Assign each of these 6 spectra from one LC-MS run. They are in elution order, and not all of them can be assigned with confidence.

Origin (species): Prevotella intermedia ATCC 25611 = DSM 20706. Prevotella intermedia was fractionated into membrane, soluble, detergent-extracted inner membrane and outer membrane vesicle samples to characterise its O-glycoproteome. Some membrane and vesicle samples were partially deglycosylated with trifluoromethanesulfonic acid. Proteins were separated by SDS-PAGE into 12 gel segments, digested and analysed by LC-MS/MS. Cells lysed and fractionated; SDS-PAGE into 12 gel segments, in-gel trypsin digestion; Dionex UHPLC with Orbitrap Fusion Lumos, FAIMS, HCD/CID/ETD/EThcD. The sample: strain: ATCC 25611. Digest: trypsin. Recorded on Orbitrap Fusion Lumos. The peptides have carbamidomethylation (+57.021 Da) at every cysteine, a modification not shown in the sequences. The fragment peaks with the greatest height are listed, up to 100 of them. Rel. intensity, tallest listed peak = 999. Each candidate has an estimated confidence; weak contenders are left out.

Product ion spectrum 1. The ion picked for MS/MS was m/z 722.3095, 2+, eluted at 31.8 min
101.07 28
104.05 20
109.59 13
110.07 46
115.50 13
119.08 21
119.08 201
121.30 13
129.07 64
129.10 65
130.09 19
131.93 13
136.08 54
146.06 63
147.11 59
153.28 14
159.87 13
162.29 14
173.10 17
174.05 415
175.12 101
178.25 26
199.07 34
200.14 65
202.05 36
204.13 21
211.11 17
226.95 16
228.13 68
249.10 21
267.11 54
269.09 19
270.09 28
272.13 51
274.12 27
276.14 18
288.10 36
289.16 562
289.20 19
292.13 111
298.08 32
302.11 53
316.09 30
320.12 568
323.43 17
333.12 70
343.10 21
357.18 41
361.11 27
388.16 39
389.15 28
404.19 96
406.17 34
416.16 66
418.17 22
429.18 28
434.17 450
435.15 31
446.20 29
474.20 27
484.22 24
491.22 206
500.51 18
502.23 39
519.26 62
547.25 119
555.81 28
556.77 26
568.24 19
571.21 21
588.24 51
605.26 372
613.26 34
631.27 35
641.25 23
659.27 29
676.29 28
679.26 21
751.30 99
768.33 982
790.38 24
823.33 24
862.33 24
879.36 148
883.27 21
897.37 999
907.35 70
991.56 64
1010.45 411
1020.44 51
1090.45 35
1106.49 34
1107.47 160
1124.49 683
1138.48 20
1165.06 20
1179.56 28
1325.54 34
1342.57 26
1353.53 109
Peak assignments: 136.08 -> imm(Y) | 175.12 -> y(1) | 200.14 -> NL-CO internal | 228.13 -> NL internal | 272.13 -> y(2)-NH3 | 289.16 -> y(2) | 292.13 -> a(2) | 302.11 -> b(2)-H2O | 320.12 -> b(2) | 333.12 -> W[+31.9898]N internal | 357.18 -> NLE internal | 404.19 -> y(3) | 406.17 -> a(3) | 416.16 -> b(3)-H2O | 434.17 -> b(3) | 446.20 -> W[+31.9898]NL internal | 474.20 -> y(4)-NH3 | 491.22 -> y(4) | 519.26 -> a(4) | 547.25 -> b(4) | 588.24 -> y(5)-NH3 | 605.26 -> y(5) | 659.27 -> b(5)-NH3 | 676.29 -> b(5) | 751.30 -> y(6)-NH3 | 768.33 -> y(6) | 879.36 -> y(7)-H2O | 897.37 -> y(7) | 1010.45 -> y(8) | 1106.49 -> y(9)-H2O | 1107.47 -> y(9)-NH3 | 1124.49 -> y(9) | 1325.54 -> y(10)-NH3 | 1342.57 -> y(10)
Match: TW[+31.9898]NLEYNSDNR
ID confidence: 90%
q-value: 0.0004
Neutral mass: 1442.604 Da
Order not shown by the fragments: none

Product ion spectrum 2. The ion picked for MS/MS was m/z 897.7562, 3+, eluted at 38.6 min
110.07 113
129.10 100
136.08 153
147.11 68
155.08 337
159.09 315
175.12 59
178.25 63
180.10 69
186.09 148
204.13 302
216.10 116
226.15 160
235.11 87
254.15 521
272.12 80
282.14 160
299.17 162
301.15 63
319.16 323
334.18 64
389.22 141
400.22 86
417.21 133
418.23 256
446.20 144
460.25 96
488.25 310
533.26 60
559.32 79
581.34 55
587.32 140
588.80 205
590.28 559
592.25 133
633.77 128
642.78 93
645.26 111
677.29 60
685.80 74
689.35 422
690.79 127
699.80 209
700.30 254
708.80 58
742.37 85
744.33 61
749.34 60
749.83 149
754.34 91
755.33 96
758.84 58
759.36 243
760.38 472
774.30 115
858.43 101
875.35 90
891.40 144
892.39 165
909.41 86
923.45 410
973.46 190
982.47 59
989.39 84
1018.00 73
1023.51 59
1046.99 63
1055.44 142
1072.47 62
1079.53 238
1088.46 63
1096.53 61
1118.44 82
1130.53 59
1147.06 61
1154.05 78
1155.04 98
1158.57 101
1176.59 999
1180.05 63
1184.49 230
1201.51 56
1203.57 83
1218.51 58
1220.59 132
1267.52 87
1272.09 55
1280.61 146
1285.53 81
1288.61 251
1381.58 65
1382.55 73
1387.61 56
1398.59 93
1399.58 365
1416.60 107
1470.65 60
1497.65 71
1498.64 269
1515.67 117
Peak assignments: 110.07 -> imm(H) | 129.10 -> y(1)-H2O | 136.08 -> imm(Y) | 147.11 -> y(1) | 155.08 -> PG internal | 186.09 -> b(2) | 204.13 -> y(2) | 216.10 -> TN internal | 235.11 -> YA internal | 254.15 -> VPG internal | 272.12 -> VGD internal | 282.14 -> b(3)-NH3 | 299.17 -> b(3) | 301.15 -> y(3)-H2O | 319.16 -> y(3) | 334.18 -> VYA internal | 400.22 -> y(4)-H2O | 417.21 -> PGVY internal | 418.23 -> y(4) | 446.20 -> b(8)-H2O^2 | 488.25 -> PGVYA internal | 533.26 -> y(5) | 587.32 -> PGVYAV internal | 588.80 -> y(12)^2 | 590.28 -> y(6) | 592.25 -> b(10)-H2O^2 | 642.78 -> b(11)-H2O^2 | 689.35 -> y(7) | 699.80 -> b(12)-H2O^2 | 700.30 -> b(12)-H2O^2+i | 708.80 -> b(12)^2 | 742.37 -> y(8)-H2O | 749.34 -> b(13)-H2O^2 | 749.83 -> b(13)-NH3^2 | 754.34 -> b(7)-H2O | 755.33 -> b(7)-NH3 | 760.38 -> y(8) | 891.40 -> b(8)-H2O | 909.41 -> b(8) | 923.45 -> y(9) | 1055.44 -> b(9)-NH3 | 1072.47 -> b(9) | 1079.53 -> y(11) | 1158.57 -> y(12)-H2O | 1176.59 -> y(12) | 1184.49 -> b(10)-NH3 | 1201.51 -> b(10) | 1285.53 -> b(11)-NH3 | 1398.59 -> b(12)-H2O | 1399.58 -> b(12)-NH3 | 1416.60 -> b(12) | 1497.65 -> b(13)-H2O | 1498.64 -> b(13)-NH3 | 1515.67 -> b(13)
Match: QGIETNEHYETNVPGVYAVGDVN[+0.9840]GK
ID confidence: 99%
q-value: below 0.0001
Neutral mass: 2690.247 Da
Order not shown by the fragments: Q1-G2, E4-H8, T11-N12, G15-V16

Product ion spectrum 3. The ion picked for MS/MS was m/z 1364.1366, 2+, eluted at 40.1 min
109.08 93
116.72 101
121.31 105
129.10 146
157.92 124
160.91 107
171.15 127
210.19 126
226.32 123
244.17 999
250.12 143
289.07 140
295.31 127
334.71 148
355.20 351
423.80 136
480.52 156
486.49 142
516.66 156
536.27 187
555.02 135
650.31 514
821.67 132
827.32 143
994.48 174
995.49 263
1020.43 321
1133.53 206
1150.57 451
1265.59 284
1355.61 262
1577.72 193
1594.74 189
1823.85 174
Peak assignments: 129.10 -> y(1)-H2O | 171.15 -> a(2) | 244.17 -> y(2) | 355.20 -> y(3)-H2O | 536.27 -> y(4) | 650.31 -> y(5) | 994.48 -> y(9) | 1020.43 -> b(9) | 1150.57 -> y(11) | 1265.59 -> y(12) | 1355.61 -> p-NH3^2 | 1577.72 -> b(14) | 1594.74 -> y(15)
Match: VVTSDN[+0.9840]CKDLSEIDGVSGTVNYEPK
ID confidence: 70%
Neutral mass: 2726.259 Da

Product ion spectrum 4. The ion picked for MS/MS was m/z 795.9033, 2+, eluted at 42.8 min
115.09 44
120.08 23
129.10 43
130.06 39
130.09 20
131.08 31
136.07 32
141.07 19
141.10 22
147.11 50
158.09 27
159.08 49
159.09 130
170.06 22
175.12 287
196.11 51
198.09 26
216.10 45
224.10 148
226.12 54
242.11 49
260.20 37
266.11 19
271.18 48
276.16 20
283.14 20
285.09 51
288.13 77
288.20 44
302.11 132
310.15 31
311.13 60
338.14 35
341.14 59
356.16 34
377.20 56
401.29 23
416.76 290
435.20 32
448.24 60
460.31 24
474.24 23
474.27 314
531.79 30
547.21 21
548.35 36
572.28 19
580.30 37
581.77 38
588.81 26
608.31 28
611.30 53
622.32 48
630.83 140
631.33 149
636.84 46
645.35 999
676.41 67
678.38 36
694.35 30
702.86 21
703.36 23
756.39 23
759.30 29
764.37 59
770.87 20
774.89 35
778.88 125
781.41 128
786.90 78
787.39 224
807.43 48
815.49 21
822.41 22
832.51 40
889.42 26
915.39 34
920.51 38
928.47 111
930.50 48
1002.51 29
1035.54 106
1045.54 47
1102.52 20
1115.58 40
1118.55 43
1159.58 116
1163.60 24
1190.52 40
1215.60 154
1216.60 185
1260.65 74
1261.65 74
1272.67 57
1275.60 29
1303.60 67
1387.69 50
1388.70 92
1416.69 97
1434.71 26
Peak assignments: 120.08 -> imm(F) | 158.09 -> y(1)-NH3 | 159.09 -> imm(W) | 175.12 -> y(1) | 271.18 -> y(2)-NH3 | 288.20 -> y(2) | 302.11 -> b(2) | 401.29 -> y(3) | 416.76 -> y(6)^2 | 474.27 -> y(7)^2 | 531.79 -> y(8)^2 | 548.35 -> y(4) | 580.30 -> y(9)-NH3^2 | 588.81 -> y(9)^2 | 636.84 -> y(10)-NH3^2 | 645.35 -> y(10)^2 | 676.41 -> y(5) | 694.35 -> y(11)-NH3^2 | 702.86 -> y(11)^2 | 703.36 -> y(11)^2+i | 759.30 -> b(6) | 786.90 -> p-H2O^2 | 787.39 -> p-NH3^2 | 815.49 -> y(6)-NH3 | 832.51 -> y(6) | 915.39 -> b(7) | 1045.54 -> y(8)-NH3 | 1159.58 -> y(9)-NH3 | 1190.52 -> b(9) | 1272.67 -> y(10)-NH3 | 1275.60 -> a(10) | 1303.60 -> b(10) | 1387.69 -> y(11)-NH3 | 1388.70 -> a(11) | 1416.69 -> b(11)
Match: WDINN[+0.9840]DRQFILR
ID confidence: 99%
Neutral mass: 1589.792 Da
Order not shown by the fragments: none

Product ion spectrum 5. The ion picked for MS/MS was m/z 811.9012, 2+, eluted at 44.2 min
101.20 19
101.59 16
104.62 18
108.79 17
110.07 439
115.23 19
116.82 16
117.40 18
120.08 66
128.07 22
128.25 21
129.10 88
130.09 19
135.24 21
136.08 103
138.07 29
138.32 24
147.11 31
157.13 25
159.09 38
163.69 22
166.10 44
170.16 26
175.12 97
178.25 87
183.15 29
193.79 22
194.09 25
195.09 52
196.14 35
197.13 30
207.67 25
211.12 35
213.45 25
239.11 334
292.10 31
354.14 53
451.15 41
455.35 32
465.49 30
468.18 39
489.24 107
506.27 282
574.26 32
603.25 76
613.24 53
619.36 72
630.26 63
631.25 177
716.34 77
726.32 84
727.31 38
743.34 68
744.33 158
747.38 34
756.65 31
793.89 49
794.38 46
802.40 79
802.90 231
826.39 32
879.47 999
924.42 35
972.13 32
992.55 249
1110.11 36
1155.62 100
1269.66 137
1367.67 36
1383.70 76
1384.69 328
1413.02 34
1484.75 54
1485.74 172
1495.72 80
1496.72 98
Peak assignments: 110.07 -> imm(H) | 120.08 -> imm(F) | 136.08 -> imm(Y) | 175.12 -> y(1) | 211.12 -> a(2) | 239.11 -> b(2) | 354.14 -> b(3) | 451.15 -> b(4)-NH3 | 468.18 -> b(4) | 489.24 -> y(4)-NH3 | 506.27 -> y(4) | 603.25 -> a(5) | 613.24 -> b(5)-H2O | 619.36 -> y(5) | 631.25 -> b(5) | 716.34 -> a(6) | 726.32 -> b(6)-H2O | 744.33 -> b(6) | 802.90 -> p-H2O^2 | 879.47 -> y(7) | 992.55 -> y(8) | 1155.62 -> y(9) | 1269.66 -> y(10) | 1367.67 -> y(11)-NH3 | 1384.69 -> y(11) | 1485.74 -> y(12)
Match: HTN[+0.9840]NYLPYIPSFR
ID confidence: 99%
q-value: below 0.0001
Neutral mass: 1621.788 Da
Order not shown by the fragments: P7-Y8, P10-F12

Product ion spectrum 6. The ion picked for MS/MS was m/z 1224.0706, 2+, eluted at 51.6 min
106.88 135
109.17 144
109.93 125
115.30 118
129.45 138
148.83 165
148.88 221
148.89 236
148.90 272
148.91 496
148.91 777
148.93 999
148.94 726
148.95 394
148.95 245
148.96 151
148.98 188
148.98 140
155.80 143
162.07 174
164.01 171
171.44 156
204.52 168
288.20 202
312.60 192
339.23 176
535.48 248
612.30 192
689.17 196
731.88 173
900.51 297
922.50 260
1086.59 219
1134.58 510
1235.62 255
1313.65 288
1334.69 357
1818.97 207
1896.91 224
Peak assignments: 288.20 -> y(2) | 922.50 -> y(8) | 1134.58 -> y(10) | 1235.62 -> y(11) | 1334.69 -> y(12)
Match: AFLNN[+0.9840]GM[+15.9949]TMDVTPDATGLYELR isolated at M+1
ID confidence: 45%
Runners-up: AFLN[+0.9840]NGM[+15.9949]TMDVTPDATGLYELR isolated at M+1 (5%); AFLNNGMTM[+15.9949]DVTPDATGLYELR isolated at M+2 (5%)
Neutral mass: 2446.127 Da (M+1 peak)